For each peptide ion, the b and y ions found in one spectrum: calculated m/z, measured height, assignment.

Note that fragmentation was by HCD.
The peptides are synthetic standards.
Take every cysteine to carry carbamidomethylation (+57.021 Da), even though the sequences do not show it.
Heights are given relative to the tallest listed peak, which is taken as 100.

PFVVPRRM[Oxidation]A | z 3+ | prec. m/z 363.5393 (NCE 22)
245.128|7 b2
323.676|1 y5^2+
344.197|2 b3
373.211|5 y6^2+
422.745|59 y7^2+
496.279|100 y8^2+

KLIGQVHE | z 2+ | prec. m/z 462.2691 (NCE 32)
148.060|3 y1
242.186|12 b2
285.119|100 y2
355.270|9 b3
384.188|21 y3
388.742|9 b7^2+
512.246|3 y4
540.350|4 b5
569.268|50 y5
639.419|17 b6
682.352|75 y6
776.478|1 b7
795.436|38 y7

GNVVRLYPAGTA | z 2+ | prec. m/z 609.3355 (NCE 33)
136.074|14 immonium Y
172.072|23 b2
191.103|30 y2
248.124|9 y3
271.140|10 b3
319.161|2 y4
370.208|2 b4
401.732|5 b7^2+
416.214|45 y5
450.259|22 b8^2+
514.288|5 b10^2+
526.310|17 b5
579.277|6 y6
639.394|19 b6
802.457|100 b7
848.462|7 y8
899.510|4 b8
947.531|13 y9
970.547|50 b9
1027.568|46 b10
1046.599|4 y10

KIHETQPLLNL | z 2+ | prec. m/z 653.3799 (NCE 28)
132.102|8 y1
242.186|6 b2
246.145|72 y2
359.229|18 y3
369.201|10 b6^2+
379.245|14 b3
417.727|36 b7^2+
474.269|100 b8^2+
508.288|12 b4
530.811|81 b9^2+
569.366|43 y5
587.833|58 b10^2+
609.336|8 b5
697.424|4 y6
737.394|60 b6
834.447|4 b7
927.515|2 y8
947.531|58 b8
1060.615|71 b9
1064.573|6 y9
1174.658|6 b10

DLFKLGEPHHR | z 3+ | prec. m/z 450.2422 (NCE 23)
175.119|14 y1
225.122|4 y3^2+
229.118|19 b2
273.648|100 y4^2+
312.178|14 y2
366.680|15 y6^2+
376.187|4 b3
423.222|29 y7^2+
449.237|7 y3
487.270|35 y8^2+
504.282|3 b4
519.274|5 b9^2+
546.290|15 y4
560.804|90 y9^2+
587.804|9 b10^2+
617.366|8 b5
732.354|6 y6
803.430|32 b7
845.438|7 y7